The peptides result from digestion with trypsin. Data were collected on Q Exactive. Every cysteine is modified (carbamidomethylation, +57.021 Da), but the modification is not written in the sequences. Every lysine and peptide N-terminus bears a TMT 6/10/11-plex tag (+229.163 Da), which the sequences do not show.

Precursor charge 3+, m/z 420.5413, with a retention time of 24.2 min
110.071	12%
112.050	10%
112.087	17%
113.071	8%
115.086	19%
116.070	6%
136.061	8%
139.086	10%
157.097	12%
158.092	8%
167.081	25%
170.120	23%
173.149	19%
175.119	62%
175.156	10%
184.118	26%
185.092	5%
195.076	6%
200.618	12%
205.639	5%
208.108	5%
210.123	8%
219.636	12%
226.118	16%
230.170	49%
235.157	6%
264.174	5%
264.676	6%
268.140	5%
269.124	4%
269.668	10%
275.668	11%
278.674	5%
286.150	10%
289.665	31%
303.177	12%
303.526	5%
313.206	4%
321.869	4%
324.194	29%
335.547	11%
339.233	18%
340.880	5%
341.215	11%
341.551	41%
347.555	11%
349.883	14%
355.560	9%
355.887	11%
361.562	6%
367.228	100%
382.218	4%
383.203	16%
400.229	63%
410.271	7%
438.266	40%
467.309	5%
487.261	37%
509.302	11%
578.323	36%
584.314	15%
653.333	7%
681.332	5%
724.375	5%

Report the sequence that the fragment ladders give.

From precursor m/z 420.5413 and charge 3+, the neutral mass comes to 1258.602 Da.

Stepping through the y ions from the C-terminus, beginning from water plus a proton (19.018):
y1 175.119: +156.101 = R
y2 303.177: +128.058 = Q
y3 400.229: +97.052 = P
y4 487.261: +87.032 = S
y5 584.314: +97.053 = P
Beyond the last y ion, up to the whole peptide (MH+): 675.30 = a gap, left open

b ions in order from the N-terminus, measured from a proton (1.007):
b1 367.228: +366.221 = H with the terminal +229.16
b2 438.266: +71.038 = A
b3 509.302: +71.036 = A

Between the cleavages of b 509.302 and y 584.314, by the precursor mass: 167.00 = S(+79.97)

So the match is HAAS[+79.9663]PSPQR, and its mass works out to 1258.602 Da.

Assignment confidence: 99%
Fragment ions: 175.119 is y1; 303.177 is y2; 400.229 is y3; 200.618 is y3^2+; 487.261 is y4; 584.314 is y5; 367.228 is b1; 184.118 is b1^2+; 438.266 is b2; 219.636 is b2^2+; 509.302 is b3; 158.092 is y1-17; 286.150 is y2-17; 382.218 is y3-18; 383.203 is y3-17; 653.333 is y6-98; 724.375 is y7-98; 578.323 is b4-98; 289.665 is b4-98^2+; 339.233 is a1; 410.271 is a2; 157.097 is internal PS-28; 167.081 is internal PS-18; 185.092 is internal PS; 226.118 is internal PQ; 110.071 is immonium H; 112.087 is immonium R-17; 230.170 is tag ion